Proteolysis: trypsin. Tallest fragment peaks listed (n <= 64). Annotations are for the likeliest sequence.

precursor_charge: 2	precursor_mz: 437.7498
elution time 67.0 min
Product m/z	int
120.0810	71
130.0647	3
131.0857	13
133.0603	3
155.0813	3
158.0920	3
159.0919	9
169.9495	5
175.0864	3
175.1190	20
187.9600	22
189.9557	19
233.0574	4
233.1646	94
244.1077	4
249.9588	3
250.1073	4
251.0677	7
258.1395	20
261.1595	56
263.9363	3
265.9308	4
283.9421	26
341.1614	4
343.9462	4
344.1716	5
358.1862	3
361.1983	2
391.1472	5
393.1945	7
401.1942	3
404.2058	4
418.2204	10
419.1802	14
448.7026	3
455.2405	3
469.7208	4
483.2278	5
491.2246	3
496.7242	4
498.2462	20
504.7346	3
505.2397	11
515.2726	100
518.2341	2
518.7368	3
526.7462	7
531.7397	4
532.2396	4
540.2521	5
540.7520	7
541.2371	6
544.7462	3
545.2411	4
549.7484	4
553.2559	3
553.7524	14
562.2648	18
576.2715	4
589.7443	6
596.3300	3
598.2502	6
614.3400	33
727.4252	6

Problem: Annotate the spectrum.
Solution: immonium F (120.0810); int(PG) (155.0813); y1-NH3 (158.0920); immonium W (159.0919); y1 (175.1190); a2 (233.1646); int(GW) (244.1077); y4²⁺ (258.1395); b2 (261.1595); int(PGW) (341.1614); y2-NH3 (344.1716); y2 (361.1983); y3-NH3 (401.1942); y3 (418.2204); y4-NH3 (498.2462); y4 (515.2726); y5 (614.3400); y6 (727.4252)

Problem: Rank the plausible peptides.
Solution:
#1 FLVPGWR, 99%

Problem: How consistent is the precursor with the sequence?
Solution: The calculated m/z equals 437.7503; accordingly, the error equals -1.2 ppm.

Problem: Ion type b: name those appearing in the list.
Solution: b2.

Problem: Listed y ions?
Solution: y1, y2, y3, y4, y5 and y6.

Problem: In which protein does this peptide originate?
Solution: Tyrosine aminotransferase (PTSG_02435, F2U272, Salpingoeca rosetta), residues 272 to 278.